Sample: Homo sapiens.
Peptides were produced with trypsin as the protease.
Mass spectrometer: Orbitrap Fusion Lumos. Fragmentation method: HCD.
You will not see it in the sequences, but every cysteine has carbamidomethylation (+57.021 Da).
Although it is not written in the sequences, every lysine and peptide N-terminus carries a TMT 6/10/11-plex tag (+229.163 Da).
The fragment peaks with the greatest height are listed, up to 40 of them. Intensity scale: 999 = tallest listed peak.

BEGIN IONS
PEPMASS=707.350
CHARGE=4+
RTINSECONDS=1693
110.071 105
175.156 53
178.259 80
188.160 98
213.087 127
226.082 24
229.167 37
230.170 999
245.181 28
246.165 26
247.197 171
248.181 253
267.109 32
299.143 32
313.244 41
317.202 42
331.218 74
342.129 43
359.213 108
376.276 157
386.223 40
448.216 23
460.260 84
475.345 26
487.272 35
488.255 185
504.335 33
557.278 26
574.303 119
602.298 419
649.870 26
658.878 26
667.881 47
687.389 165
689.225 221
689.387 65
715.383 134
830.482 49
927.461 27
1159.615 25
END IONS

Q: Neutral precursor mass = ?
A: Evaluating 4 × (m/z − 1.00728) gives 2825.371 Da.

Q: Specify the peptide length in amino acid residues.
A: Residues: 17.

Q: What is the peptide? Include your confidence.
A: EENLPDENEEQKQS[+79.9663]NQK
Assignment confidence: high

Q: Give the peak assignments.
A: cleaved tag at 230.170, a1 at 331.218, internal PDE at 342.129, b1 at 359.213, y1 at 376.276, y5-H2O^2 at 448.216, a2 at 460.260, b2 at 488.255, y2 at 504.335, a3 at 574.303, b3 at 602.298, a4 at 687.389, b4 at 715.383, b6 at 927.461

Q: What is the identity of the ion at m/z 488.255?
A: mz=488.255; ion=b2; description=the first 2 residues (EE), charge 1+

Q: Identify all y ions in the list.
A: y1 and y2.

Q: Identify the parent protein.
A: Golgi integral membrane protein 4 (GOLIM4, O00461), residues 570 to 586.

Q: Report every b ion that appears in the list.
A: b1, b2, b3, b4 and b6.